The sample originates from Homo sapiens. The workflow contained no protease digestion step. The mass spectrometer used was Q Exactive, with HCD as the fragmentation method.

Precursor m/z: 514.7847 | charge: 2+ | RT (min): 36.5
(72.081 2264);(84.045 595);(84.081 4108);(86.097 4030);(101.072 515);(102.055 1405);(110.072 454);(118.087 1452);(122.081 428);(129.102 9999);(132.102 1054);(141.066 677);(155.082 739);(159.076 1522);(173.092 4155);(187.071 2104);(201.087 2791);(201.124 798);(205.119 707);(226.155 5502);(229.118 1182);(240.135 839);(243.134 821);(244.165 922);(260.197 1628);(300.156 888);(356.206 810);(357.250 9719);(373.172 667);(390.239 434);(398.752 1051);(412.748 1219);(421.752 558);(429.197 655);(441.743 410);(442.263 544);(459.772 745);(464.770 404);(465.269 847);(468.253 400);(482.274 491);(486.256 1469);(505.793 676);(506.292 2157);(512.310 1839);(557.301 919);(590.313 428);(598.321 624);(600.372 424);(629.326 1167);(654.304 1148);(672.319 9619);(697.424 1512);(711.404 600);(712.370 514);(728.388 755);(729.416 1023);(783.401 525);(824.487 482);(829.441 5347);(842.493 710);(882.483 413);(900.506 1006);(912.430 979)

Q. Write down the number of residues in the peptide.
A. The peptide is 9 residues long.

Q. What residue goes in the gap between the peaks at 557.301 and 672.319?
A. The two peaks differ by 115.018; this matches aspartate (D), residue mass 115.027.

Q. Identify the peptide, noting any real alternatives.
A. GELEKDPKL - 99%

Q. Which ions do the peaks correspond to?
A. imm. E-H2O at 84.05 | imm. K-NH3 at 84.08 | imm. L/I at 86.10 | imm. E at 102.06 | y_1 at 132.10 | a_2 at 159.08 | b_2 at 187.07 | y_2 at 260.20 | b_3 at 300.16 | y_6-H2O²⁺ at 356.21 | y_3 at 357.25 | internal EKD at 373.17 | y_7-H2O²⁺ at 412.75 | y_7²⁺ at 421.75 | b_4 at 429.20 | internal LEKD at 486.26 | b_5 at 557.30 | y_5 at 600.37 | b_6-H2O at 654.30 | b_6 at 672.32 | y_6-H2O at 711.40 | y_6 at 729.42 | y_7-H2O at 824.49 | y_7 at 842.49